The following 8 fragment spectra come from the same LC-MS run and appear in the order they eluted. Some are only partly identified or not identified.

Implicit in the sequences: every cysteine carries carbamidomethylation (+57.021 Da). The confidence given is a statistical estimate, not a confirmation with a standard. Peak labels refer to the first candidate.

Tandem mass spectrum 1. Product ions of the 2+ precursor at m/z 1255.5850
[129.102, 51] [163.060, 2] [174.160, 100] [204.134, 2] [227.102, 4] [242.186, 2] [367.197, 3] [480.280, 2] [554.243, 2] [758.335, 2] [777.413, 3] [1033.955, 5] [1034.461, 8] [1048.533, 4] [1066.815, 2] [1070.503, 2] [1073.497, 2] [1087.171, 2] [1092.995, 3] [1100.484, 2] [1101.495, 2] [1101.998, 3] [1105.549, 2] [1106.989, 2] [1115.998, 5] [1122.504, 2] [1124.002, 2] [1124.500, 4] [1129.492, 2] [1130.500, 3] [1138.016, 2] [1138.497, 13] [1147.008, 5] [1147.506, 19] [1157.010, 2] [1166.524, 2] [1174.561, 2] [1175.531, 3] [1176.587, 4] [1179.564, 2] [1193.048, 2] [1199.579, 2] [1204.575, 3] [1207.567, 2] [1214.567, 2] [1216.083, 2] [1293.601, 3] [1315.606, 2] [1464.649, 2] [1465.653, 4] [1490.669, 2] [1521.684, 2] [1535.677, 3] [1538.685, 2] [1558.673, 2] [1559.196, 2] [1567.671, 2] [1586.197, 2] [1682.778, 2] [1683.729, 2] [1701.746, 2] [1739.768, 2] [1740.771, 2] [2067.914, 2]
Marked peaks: 204.134 y2, 367.197 y3, 480.280 y4, 777.413 y7, 1048.533 y10, 1464.649 y14, 1535.677 y15, 1739.768 y17, 1033.955 y20^2, 1147.008 y22^2, 129.102 y1-18, 1138.016 y22-18^2, 1138.497 y22-17^2, 1034.461 y20^2+i, 1147.506 y22^2+i, 1465.653 y14+i, 1740.771 y17+i
Match: TLPEPTEGFAGDDEPSSPAELYGK selected as M+3
Assignment confidence: 0.90
Elemental formula: C110H163N25O42
Matched intensity: 39%
Measured neutral mass: 2509.155 Da (M+3 peak)

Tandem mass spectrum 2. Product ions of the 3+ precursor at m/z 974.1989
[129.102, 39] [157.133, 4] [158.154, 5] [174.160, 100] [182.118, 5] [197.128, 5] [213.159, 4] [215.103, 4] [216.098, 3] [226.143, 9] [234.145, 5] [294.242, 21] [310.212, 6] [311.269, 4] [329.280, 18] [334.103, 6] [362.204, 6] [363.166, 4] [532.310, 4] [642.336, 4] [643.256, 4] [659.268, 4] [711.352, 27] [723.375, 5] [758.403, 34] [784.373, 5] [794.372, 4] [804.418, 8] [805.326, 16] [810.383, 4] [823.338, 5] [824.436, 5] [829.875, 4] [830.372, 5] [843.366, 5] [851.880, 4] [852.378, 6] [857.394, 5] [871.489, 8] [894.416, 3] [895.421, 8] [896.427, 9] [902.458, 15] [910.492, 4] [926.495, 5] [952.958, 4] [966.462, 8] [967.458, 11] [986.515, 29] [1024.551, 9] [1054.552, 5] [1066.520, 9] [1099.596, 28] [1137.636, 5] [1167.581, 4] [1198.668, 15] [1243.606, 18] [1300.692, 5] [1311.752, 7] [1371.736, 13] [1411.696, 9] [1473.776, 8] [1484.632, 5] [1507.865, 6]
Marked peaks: 234.145 y2, 362.204 y3, 532.310 y5, 758.403 y7, 871.489 y8, 986.515 y9, 1099.596 y10, 1198.668 y11, 1311.752 y12, 1507.865 y14, 926.495 b9, 1054.552 b10, 1411.696 b13, 804.418 b15^2, 910.492 b17^2, 1024.551 b19^2, 129.102 y1-18, 310.212 internal PVL
Match: LKEAGAEQVQIDEPVLVLDLPEAVQSK selected as M+2
Assignment confidence: 0.90
Elemental formula: C129H216N32O44
Matched intensity: 34%
From protein: 5-methyltetrahydropteroyltriglutamate--homocysteine methyltransferase (MET6, P82610)
Protein's organism: Candida albicans
Measured neutral mass: 2919.575 Da (M+2 peak)

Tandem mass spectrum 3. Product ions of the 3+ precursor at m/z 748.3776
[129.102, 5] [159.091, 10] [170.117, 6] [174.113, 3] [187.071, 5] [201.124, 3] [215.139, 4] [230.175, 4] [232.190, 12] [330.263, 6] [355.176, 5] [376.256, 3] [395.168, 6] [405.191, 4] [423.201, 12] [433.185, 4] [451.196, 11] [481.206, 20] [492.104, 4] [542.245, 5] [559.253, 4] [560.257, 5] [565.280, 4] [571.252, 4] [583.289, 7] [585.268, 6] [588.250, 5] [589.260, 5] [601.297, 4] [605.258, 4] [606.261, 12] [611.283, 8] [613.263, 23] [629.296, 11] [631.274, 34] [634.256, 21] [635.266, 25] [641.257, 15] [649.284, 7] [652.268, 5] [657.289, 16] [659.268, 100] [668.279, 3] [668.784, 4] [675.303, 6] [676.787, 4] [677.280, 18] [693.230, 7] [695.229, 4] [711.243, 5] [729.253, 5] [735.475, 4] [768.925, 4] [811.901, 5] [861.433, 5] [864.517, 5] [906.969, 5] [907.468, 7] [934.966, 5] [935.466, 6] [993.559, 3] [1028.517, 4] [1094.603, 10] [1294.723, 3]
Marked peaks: 376.256 y3, 864.517 y7, 811.901 y14^2, 861.433 y15^2, 934.966 y16^2, 129.102 y1-18, 355.176 b3-18, 159.091 immonium W, 935.466 y16^2+i
Match: VSWFVDDDALNDLFDITKK selected as M+2
Assignment confidence: 0.90
Elemental formula: C103H153N23O33
Matched intensity: 9%
From protein: Glucosamine/galactosamine-6-phosphate isomerase domain-containing protein (CAALFM_C209970CA, Q59YH1)
Protein's organism: Candida albicans
Measured neutral mass: 2242.111 Da (M+2 peak)

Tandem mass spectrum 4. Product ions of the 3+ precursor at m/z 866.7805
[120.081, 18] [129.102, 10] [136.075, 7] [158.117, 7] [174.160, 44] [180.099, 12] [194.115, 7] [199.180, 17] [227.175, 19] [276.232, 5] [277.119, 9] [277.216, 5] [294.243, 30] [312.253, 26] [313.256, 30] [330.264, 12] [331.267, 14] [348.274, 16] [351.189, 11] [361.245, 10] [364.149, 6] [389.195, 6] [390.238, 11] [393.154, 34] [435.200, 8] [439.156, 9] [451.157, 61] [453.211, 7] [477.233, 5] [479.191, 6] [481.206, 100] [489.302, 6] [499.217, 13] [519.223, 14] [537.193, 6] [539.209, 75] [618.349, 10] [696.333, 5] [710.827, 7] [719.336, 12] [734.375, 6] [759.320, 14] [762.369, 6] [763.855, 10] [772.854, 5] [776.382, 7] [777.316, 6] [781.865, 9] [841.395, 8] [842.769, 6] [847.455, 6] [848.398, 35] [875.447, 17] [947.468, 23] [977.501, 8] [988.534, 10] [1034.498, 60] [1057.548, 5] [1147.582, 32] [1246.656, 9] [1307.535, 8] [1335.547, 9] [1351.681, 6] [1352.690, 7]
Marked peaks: 361.245 y3, 618.349 y5, 848.398 y7, 947.468 y8, 1034.498 y9, 1147.582 y10, 1246.656 y11, 227.175 b2, 390.238 b3, 489.302 b4, 776.382 b7, 875.447 b8, 988.534 b9, 1351.681 b12, 129.102 y1-18, 1057.548 b10-18, 199.180 a2, 847.455 a8, 364.149 internal SFE, 477.233 internal LSFE, 120.081 immonium F, 136.075 immonium Y, 1352.690 b12+i
Match: IIYVDDGVLSFEVISVDDEQTLK selected as M+1
Assignment confidence: 0.99
Elemental formula: C117H185N25O41
Matched intensity: 33%
From protein: Pyruvate kinase (CDC19, P46614)
Protein's organism: Candida albicans
Measured neutral mass: 2597.320 Da (M+1 peak)

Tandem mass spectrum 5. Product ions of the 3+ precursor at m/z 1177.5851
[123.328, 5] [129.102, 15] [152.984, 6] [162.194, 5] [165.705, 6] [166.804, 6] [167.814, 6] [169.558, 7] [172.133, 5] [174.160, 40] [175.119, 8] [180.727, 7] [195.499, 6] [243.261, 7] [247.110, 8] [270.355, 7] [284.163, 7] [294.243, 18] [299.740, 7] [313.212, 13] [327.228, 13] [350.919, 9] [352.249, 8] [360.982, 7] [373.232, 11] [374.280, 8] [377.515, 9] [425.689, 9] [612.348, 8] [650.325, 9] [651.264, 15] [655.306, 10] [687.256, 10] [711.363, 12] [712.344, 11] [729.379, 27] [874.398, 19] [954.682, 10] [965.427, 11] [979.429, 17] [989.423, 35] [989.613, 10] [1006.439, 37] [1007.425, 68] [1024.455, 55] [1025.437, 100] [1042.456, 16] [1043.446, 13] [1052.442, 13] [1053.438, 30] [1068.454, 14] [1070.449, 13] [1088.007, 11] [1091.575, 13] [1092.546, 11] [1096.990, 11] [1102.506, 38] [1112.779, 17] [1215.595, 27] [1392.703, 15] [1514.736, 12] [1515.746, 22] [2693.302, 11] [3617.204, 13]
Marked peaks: 175.119 y1, 874.398 y7, 989.423 y8, 1102.506 y9, 1215.595 y10, 1514.736 y13, 729.379 b7, 284.163 b3-18, 711.363 b7-18, 712.344 b7-17, 1515.746 y13+i
Match: ISTLDAQPASAN[Deamidated]GDILVM[Oxidation]VTGELLIDEEQNAQR selected as M+2
Assignment confidence: 0.60
Measured neutral mass: 3529.733 Da (M+2 peak)

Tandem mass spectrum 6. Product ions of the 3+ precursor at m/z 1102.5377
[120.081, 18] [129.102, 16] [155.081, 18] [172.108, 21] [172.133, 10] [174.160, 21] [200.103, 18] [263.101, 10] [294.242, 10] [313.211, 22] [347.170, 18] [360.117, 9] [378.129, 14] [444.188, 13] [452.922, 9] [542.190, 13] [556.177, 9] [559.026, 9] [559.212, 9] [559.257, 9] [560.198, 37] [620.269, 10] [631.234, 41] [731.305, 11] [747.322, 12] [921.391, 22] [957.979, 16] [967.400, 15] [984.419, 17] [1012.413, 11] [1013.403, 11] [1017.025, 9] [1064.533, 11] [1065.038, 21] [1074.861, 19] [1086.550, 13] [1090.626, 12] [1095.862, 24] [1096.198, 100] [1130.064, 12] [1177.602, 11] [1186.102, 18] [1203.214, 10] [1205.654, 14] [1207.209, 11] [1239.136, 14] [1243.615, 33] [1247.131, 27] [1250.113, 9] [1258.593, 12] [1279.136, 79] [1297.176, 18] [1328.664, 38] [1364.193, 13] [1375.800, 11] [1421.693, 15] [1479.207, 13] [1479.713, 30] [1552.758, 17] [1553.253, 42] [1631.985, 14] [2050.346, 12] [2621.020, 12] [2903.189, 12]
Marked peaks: 1090.626 y9, 1205.654 y10, 957.979 y16^2, 1065.038 y18^2, 1186.102 y20^2, 1243.615 y21^2, 1279.136 y22^2, 1328.664 y23^2, 1364.193 y24^2, 1421.693 y25^2, 1479.207 y26^2, 1552.758 y27^2, 200.103 b2, 347.170 b3, 747.322 b7, 1177.602 y20-17^2, 1247.131 y22-64^2, 444.188 b4-18, 559.212 b5-18, 560.198 b5-17, 631.234 b6-17, 172.108 a2, 1095.862 prec-18^3, 1096.198 prec-17^3, 263.101 internal FD, 378.129 internal FDD, 120.081 immonium F, 1479.713 y26^2+i, 1553.253 y27^2+i
Match: QAFDDAVADLETLSEDSYKDSTLIM[Oxidation]QLLR selected as M+2
Assignment confidence: 0.90
Elemental formula: C142H227N35O53S
Matched intensity: 62%
From protein: 14-3-3 protein homolog (BMH1, O42766)
Protein's organism: Candida albicans
Measured neutral mass: 3304.591 Da (M+2 peak)

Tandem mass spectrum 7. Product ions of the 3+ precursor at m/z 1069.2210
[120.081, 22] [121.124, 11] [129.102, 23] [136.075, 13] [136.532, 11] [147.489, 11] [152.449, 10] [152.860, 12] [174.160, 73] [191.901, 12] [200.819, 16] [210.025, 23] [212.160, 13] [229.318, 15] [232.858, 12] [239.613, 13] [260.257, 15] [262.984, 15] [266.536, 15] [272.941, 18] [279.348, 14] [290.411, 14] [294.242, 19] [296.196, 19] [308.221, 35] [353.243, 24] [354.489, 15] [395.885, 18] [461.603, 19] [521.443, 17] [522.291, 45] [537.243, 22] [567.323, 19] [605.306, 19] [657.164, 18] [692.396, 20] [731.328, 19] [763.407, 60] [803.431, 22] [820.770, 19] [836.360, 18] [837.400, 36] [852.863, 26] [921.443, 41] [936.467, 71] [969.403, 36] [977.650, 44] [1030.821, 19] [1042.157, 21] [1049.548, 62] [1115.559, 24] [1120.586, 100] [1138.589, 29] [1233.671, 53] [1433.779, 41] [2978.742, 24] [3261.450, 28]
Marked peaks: 522.291 y4, 692.396 y6, 936.467 y8, 1049.548 y9, 1120.586 y10, 1233.671 y11, 1433.779 y13, 537.243 b5, 763.407 b7, 1138.589 b10, 129.102 y1-18, 803.431 y7-18, 921.443 b18-17^2, 120.081 immonium F
Match: GEHNVLIFDLGGGTFDVSLLAIDEGIFEVK selected as M+1
Assignment confidence: 0.90
Elemental formula: C147H226N34O46
Matched intensity: 41%
From protein: Heat shock protein HSP70 (HSP70, P41797)
Protein's organism: Candida albicans
Measured neutral mass: 3204.641 Da (M+1 peak)

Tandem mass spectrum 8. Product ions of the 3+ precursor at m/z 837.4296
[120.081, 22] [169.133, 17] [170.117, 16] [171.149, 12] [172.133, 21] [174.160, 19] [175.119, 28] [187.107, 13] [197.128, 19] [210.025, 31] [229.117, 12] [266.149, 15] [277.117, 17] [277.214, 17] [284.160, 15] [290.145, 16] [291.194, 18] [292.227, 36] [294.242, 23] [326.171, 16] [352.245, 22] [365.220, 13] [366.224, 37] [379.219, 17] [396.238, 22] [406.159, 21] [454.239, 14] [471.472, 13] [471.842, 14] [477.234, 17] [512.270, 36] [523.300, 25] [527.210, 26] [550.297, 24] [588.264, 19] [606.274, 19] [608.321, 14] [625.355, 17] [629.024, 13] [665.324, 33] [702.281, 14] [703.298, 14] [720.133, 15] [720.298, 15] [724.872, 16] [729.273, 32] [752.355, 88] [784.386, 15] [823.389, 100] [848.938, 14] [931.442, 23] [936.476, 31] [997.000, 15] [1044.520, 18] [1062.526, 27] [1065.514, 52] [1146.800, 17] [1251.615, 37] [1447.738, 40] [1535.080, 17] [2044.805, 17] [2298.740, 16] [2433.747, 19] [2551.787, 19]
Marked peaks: 175.119 y1, 290.145 y2, 550.297 y4, 665.324 y5, 752.355 y6, 823.389 y7, 936.476 y8, 1065.514 y9, 1251.615 y11, 1447.738 y13, 477.234 b4, 606.274 b5, 1062.526 b9, 588.264 b5-18, 931.442 b8-18, 1044.520 b9-18, 169.133 internal PV-28, 187.107 internal VS, 197.128 internal PV, 229.117 internal VE, 266.149 internal PVS-18, 277.117 internal FE, 284.160 internal PVS, 406.159 internal FEE, 512.270 internal PVSVE, 625.355 internal PVSVEL, 120.081 immonium F
Match: SIFEELTEIPVSVELASDFLDR selected as M+1
Assignment confidence: 0.99
Elemental formula: C113H177N25O39
Matched intensity: 53%
From protein: Glutamine--fructose-6-phosphate aminotransferase [isomerizing] (GFA1, P53704)
Protein's organism: Candida albicans
Measured neutral mass: 2509.267 Da (M+1 peak)

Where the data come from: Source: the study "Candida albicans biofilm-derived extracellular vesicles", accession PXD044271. Biological source: Candida albicans. Proteomic identification of proteins carried by extracellular vesicles isolated from 48-h biofilms of Candida albicans, used to study the vesicles' roles in caspofungin tolerance, biofilm detachment and proteolytic activity. The deposited run covers vesicles from strain SC5314. Sample details: strain: SC5314; material: biofilm-derived extracellular vesicles; medium: RPMI 1640 with HEPES; time: 48 h biofilm growth. The protease here was trypsin. Which instrument? Q Exactive HF.